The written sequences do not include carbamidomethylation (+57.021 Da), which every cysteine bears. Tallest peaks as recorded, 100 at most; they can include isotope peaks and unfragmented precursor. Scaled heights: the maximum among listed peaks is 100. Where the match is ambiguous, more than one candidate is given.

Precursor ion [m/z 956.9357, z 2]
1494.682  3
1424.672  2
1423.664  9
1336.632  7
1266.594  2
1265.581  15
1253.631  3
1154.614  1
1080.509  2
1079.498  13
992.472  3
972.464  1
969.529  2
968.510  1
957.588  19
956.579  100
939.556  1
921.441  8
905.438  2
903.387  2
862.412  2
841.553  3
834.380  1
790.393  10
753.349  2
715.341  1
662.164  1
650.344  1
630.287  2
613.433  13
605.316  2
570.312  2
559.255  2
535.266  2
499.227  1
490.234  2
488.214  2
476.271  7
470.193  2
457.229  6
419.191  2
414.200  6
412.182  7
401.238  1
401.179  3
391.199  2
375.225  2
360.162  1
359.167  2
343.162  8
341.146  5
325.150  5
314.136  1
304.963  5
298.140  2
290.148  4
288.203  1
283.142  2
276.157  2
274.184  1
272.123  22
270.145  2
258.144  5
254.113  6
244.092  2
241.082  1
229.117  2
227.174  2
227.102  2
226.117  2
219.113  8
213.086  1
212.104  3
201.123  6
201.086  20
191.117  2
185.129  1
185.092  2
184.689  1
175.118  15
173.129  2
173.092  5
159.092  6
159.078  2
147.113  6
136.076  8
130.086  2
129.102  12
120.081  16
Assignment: AEAFASAWSAMGQETVEK
P(correct): 99%
Modifications: none
Calculated mass: 1911.8673 Da
Precursor error: -5.5 ppm
Share of listed intensity explained: 47%
Bonds covered: 15 of 17
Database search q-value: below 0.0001
Source protein: COMM domain-containing protein 10 (Commd10, Q8JZY2)
Protein positions: 106-123
Neutral mass: 1911.857 Da
Order not shown by the fragments: A1-E2, G12-Q13
Matched peaks: y1 +K 147.113, y2 +E 276.157, y3 +V 375.225, y4 +T 476.271, y5 +E 605.316, y7 +GQ 790.393, y8 +M 921.441, y9 +A 992.472, y10 +S 1079.498, y11 +W 1265.581, y12 +A 1336.632, y13 +S 1423.664, y14 +A 1494.682, b2 +AE 201.086, b3 +A 272.123, b4 +F 419.191, b5 +A 490.234, b8 +SAW 834.380, y1-H2O 129.102, y1-NH3 130.086, y2-H2O 258.144, b3-H2O 254.113, b4-H2O 401.179, b6-H2O 559.255, b7-H2O 630.287, b9-H2O 903.387, a2 173.092, a4 391.199, int(AS) 159.078, int(TV-CO) 173.129, int(AF-CO) 191.117, int(TV) 201.123, int(AF) 219.113, int(VE) 229.117, int(AFA) 290.148, immonium F 120.081, immonium W 159.092, y10 M+1 1080.509, y11 M+1 1266.594, y13 M+1 1424.672

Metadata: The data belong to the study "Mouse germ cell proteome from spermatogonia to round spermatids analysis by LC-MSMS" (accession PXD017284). Organism(s): Mus musculus. Sample details: material: male germ cells; fraction: fraction 1. The digest was prepared with trypsin. These are HCD spectra acquired on Q Exactive HF.